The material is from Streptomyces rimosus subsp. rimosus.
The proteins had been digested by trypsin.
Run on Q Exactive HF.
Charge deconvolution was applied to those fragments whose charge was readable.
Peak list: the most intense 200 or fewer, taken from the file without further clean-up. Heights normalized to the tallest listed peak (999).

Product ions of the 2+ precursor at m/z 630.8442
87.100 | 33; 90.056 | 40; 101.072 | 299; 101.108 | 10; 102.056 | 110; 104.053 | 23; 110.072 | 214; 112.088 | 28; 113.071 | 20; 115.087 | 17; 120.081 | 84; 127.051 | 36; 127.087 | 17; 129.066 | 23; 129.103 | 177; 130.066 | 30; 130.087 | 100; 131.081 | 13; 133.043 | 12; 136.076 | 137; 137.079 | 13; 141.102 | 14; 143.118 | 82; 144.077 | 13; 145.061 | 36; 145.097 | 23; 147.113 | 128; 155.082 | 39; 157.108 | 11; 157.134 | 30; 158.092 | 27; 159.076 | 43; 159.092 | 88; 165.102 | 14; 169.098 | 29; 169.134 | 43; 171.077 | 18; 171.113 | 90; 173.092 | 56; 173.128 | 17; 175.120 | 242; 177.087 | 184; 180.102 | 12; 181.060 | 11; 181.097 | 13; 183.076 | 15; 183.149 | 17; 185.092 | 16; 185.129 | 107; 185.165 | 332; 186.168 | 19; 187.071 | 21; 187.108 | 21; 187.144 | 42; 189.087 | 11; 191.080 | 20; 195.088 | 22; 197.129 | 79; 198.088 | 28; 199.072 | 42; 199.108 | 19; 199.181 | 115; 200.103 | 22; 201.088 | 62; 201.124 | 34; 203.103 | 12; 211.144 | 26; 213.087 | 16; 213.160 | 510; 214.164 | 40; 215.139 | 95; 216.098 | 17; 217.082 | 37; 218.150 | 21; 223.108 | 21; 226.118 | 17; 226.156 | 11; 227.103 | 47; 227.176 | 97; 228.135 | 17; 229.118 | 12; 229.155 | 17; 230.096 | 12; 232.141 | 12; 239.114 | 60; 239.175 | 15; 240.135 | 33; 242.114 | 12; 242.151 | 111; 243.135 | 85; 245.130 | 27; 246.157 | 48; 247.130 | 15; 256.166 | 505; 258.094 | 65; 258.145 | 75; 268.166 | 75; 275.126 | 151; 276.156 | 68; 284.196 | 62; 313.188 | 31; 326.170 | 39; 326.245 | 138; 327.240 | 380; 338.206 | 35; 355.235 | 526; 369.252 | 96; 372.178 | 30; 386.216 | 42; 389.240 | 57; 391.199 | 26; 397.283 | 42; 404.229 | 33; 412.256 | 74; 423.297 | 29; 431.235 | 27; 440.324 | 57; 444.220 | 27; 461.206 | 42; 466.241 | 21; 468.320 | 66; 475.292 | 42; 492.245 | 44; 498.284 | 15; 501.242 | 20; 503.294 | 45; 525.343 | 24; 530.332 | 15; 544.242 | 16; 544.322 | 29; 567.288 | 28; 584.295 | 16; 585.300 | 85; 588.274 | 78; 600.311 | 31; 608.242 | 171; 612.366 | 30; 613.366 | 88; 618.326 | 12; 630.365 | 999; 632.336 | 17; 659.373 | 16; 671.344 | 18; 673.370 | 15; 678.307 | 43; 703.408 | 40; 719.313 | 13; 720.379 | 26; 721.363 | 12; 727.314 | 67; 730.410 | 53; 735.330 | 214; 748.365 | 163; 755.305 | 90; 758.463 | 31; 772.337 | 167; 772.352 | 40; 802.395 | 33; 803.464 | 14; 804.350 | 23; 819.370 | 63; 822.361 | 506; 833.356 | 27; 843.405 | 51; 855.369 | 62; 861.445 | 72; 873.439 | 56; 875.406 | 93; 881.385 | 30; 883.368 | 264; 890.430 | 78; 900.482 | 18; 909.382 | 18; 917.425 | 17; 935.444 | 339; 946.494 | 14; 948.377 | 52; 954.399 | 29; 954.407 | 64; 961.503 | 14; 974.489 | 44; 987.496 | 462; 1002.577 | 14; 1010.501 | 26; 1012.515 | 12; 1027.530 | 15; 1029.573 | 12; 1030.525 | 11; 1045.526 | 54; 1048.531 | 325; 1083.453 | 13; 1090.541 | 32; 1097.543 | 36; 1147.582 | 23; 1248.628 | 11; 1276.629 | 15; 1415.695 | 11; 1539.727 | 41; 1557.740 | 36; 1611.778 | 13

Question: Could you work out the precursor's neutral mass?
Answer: In daltons, 1259.674, from (m/z − 1.00728) × 2.

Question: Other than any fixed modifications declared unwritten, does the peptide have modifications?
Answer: No, none to report.

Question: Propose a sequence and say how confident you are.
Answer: IVILSGGESTER
Conf.: 99%

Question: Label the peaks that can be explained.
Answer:
175.120,y1 +R
492.245,y4 +STE
678.307,y6 +GE
735.330,y7 +G
822.361,y8 +S
935.444,y9 +L
1048.531,y10 +I
213.160,b2 +IV
326.245,b3 +I
157.108,y1-H2O
158.092,y1-NH3
804.350,y8-H2O
1030.525,y10-H2O
185.165,a2
240.135,internal LSG-H2O
258.145,internal LSG
102.056,E immonium
112.088,R-NH3 immonium
186.168,a2 13C
214.164,b2 13C